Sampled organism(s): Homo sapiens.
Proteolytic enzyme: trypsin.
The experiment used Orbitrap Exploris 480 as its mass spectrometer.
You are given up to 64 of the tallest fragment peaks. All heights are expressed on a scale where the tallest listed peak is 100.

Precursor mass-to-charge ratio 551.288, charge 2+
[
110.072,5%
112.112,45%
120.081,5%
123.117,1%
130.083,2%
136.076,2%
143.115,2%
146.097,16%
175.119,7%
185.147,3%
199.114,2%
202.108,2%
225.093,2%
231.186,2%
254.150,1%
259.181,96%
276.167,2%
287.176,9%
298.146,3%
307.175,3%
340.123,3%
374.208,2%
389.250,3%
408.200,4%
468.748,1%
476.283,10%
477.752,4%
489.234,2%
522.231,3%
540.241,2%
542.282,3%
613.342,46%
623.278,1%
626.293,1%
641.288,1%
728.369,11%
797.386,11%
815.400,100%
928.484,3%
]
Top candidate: (+26.02)-FISDHSITR
Confidence: 0.85
Not ruled out: something else (confidence 0.15)
Monoisotopic mass: 1100.5615 Da | Cleavages seen: 8 of 8 | Protein's organism: Homo sapiens | Observed mass: 1100.561 Da | Order not fixed by the main ion series: none
Ion assignments:
110.072,imm H
120.081,imm F
146.097,a1+
175.119,y1+
259.181,a2+
276.167,y2+
287.176,b2+
307.175,y5++
340.123,SDH internal
374.208,b3+
389.250,y3+
408.200,y7++
476.283,y4+
489.234,b4+
542.282,precursor-H2O++
613.342,y5+
626.293,b5+
728.369,y6+
797.386,y7-H2O+
815.400,y7+
928.484,y8+